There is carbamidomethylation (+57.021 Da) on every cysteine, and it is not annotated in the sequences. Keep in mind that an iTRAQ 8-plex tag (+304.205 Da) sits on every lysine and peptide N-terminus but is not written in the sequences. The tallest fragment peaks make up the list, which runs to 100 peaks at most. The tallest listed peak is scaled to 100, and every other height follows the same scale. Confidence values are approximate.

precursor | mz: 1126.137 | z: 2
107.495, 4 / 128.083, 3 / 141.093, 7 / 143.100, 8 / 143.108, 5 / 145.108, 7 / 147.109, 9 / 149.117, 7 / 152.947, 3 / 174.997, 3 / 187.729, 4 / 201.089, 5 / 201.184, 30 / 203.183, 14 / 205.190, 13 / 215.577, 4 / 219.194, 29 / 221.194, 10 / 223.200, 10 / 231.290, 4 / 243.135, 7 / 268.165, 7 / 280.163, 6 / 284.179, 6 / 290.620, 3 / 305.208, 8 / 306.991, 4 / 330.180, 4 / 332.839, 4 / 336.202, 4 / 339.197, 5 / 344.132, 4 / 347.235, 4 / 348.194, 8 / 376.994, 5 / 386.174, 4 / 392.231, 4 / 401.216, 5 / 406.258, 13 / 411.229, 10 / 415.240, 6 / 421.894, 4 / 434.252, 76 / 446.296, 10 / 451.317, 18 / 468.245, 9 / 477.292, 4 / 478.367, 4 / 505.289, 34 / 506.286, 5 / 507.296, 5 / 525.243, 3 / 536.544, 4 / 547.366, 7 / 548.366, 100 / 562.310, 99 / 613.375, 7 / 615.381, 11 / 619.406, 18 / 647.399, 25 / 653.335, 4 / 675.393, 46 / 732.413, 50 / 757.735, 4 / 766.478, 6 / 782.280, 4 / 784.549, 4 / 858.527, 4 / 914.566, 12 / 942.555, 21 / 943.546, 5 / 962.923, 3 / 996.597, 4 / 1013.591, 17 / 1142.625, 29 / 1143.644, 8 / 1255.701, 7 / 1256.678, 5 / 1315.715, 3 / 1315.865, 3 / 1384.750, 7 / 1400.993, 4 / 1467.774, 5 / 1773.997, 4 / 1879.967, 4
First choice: EAGIGPLAELETFAPK
ID confidence: confident, 99%
Modifications: only the fixed ones
Elemental formula: C89[13C]14H167N23[15N]2O30
Calculated monoisotopic mass: 2250.2721 Da
Cleavages seen: 14 of 15
Source protein: GLNA, glutamine synthase (GLNA, B7G6Q6)
Protein's organism: Phaeodactylum tricornutum
Neutral mass: 2250.259 Da
Order not shown by the fragments: P6-L7
Fragment assignments:
| m/z | ion |
|---|---|
| 451.317 | y1 |
| 548.366 | y2 |
| 619.406 | y3 |
| 766.478 | y4 |
| 434.252 | b1 |
| 505.289 | b2 |
| 562.310 | b3 |
| 675.393 | b4 |
| 732.413 | b5 |
| 942.555 | b7 |
| 1013.591 | b8 |
| 1142.625 | b9 |
| 1255.701 | b10 |
| 1384.750 | b11 |
| 1467.774 | b12-H2O |
| 406.258 | a1 |
| 477.292 | a2 |
| 647.399 | a4 |
| 268.165 | internal-IGP |
| 305.208 | whole tag |

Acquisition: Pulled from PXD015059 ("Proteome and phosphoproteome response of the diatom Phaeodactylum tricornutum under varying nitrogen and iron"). Species: Phaeodactylum tricornutum. Sample conditions: material: cells. Peptides were generated by digestion with trypsin. Tandem mass spectra were obtained on LTQ Orbitrap Velos.